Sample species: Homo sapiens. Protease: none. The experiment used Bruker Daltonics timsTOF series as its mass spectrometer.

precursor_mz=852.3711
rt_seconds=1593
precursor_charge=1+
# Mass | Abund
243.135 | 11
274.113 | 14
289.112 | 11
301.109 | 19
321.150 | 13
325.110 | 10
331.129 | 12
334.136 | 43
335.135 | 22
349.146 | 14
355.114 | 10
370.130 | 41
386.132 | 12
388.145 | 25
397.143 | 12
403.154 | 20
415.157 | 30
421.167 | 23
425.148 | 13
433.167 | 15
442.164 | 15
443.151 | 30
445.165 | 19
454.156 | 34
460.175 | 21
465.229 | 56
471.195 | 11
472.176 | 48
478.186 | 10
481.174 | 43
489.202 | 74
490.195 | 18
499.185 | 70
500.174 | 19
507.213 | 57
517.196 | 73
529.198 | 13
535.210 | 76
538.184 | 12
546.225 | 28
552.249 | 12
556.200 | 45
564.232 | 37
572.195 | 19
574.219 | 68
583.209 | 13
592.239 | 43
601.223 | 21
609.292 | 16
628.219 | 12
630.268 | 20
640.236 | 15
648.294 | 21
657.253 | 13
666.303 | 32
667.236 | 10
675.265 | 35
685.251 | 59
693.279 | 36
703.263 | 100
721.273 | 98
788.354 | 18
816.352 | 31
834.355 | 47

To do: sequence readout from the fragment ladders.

The precursor sits at m/z 852.3711 with charge 1+, so the neutral mass is 851.364 Da.

y ladder, starting at 19.018 for water plus a proton, read from the C-terminus:
y 465.229: +446.211 = residues not identified by this step
y 552.249: +87.020 = S
y 666.303: +114.054 = a mass that would fit N, or G + G
Subtract the last y ion from the whole peptide (MH+): 186.07 = perhaps W, or A + D, or E + G (order unknown)

b ladder, starting at 1.007 for a proton, read from the N-terminus:
b 301.109: +300.102 = residues not identified by this step
b 388.145: +87.036 = S
b 535.210: +147.065 = F
b 592.239: +57.029 = G
b 721.273: +129.034 = E
What remains between the final b ion and the whole peptide (MH+, less water)? 113.09 = L/I

That gives <186.07><114.054>SFGEL; these steps do not settle the rest. Any L could be I.

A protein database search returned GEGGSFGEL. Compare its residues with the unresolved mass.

The gap of 186.07 is GE, calculated 186.064.
The gap of 114.054 is GG, calculated 114.043.
The whole peptide comes to 851.366 Da, against 851.364 measured.

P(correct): 0.99
What each peak is: y4 (465.23) | y5 (552.25) | y6 (609.29) | y7 (666.30) | b4 (301.11) | b5 (388.15) | b6 (535.21) | b7 (592.24) | b8 (721.27) | y2-18 (243.14) | y7-18 (648.29) | b5-18 (370.13) | b6-18 (517.20) | b7-18 (574.22) | b8-18 (703.26) | a6 (507.21) | a7 (564.23) | a8 (693.28) | precursor-18 (834.36) | int. FGE (334.14) | int. GGSF (349.15) | int. SFGE (421.17) | int. FGE isotope (335.14)